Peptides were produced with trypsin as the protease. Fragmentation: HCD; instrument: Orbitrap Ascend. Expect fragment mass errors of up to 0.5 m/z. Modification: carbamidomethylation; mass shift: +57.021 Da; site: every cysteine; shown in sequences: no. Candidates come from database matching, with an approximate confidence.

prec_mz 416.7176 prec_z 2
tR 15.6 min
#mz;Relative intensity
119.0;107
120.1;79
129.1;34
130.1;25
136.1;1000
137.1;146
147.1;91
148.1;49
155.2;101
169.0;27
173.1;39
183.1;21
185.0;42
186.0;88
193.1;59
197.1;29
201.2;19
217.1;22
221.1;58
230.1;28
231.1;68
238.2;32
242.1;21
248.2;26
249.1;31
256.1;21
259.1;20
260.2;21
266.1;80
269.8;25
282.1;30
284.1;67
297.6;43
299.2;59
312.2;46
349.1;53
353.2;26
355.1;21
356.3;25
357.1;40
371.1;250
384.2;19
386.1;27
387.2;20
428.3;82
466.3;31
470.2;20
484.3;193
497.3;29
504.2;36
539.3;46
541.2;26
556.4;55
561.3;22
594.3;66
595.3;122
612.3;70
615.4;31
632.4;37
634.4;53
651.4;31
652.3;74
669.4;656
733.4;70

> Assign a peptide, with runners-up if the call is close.
YGQLSEK(+8.01)
Certainty: almost certain

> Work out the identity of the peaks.
y1 155.2 | a2 193.1 | b2 221.1 | y2-H2O 266.1 | y2 284.1 | b3 349.1 | y3 371.1 | y4-H2O 466.3 | y4 484.3 | y5-H2O 594.3 | y5-NH3 595.3 | y5 612.3 | y6-H2O 651.4 | y6-NH3 652.3 | y6 669.4

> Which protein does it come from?
Programmed cell death protein 5 (PDCD5, O14737), residues 80 to 86.

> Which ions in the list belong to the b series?
b2 and b3.

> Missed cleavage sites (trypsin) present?
No.

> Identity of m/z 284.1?
m/z 284.1: y2, the last 2 residues (EK), charge 1+.